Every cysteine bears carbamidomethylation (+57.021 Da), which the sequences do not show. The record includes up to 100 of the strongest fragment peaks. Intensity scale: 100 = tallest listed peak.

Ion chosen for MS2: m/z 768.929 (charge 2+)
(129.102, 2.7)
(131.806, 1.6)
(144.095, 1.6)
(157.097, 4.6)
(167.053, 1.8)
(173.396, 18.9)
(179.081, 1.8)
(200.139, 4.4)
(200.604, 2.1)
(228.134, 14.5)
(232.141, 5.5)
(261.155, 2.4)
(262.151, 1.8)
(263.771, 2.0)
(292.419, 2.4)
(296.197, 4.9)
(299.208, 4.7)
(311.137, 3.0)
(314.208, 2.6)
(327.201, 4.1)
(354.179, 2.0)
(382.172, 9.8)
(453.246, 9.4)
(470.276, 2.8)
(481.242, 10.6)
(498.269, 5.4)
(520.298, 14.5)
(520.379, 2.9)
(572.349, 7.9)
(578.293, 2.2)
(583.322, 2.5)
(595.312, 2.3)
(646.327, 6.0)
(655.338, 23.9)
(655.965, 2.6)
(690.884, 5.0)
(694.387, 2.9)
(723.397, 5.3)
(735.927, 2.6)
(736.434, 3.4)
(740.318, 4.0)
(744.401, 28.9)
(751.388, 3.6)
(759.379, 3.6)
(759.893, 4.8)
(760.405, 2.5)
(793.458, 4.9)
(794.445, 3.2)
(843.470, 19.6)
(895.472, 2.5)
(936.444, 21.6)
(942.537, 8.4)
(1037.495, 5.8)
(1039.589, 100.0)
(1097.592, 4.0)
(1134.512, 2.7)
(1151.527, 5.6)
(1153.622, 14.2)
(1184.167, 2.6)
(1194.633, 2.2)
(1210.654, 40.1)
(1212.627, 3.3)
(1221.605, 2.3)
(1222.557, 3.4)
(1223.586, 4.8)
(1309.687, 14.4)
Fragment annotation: {"a2": 129.102, "b2": 157.097, "a3": 200.139, "b3": 228.134, "y2": 232.141, "int. PVV": 296.197, "a4": 299.208, "b4": 327.201, "b6-NH3": 481.242, "b6": 498.269, "y11 2+": 520.298, "y6": 572.349, "b7-NH3": 578.293, "y15 2+": 690.884, "b8": 694.387, "y8": 744.401, "b9": 793.458, "y9": 843.470, "y10": 942.537, "y11": 1039.589, "y12": 1153.622, "y13": 1210.654}
Proposed peptides:
#1 GVAVGNPVVGDAGLVGR (almost certain)
Modified residues: none
Monoisotopic mass: 1535.8420 Da
Source protein: Cell shape-determining protein MreC (mreC, A0A0D8FXX3)
Protein positions: 143-159
Protein's organism: Ferrimicrobium acidiphilum
Measured neutral mass: 1535.843 Da
Residues whose order the peaks leave open: G1-V2, G10-D11, A12-V15, G16-R17

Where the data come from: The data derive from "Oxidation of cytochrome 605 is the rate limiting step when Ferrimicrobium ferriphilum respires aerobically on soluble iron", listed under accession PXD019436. Species: Ferrimicrobium acidiphilum DSM 19497. Sample conditions: run type: fraction series; strain: DSM 19497; material: cells; fraction: basic reverse phase fraction 09. The digestion used trypsin. The measurements used Orbitrap Fusion as the mass spectrometer and HCD for fragmentation.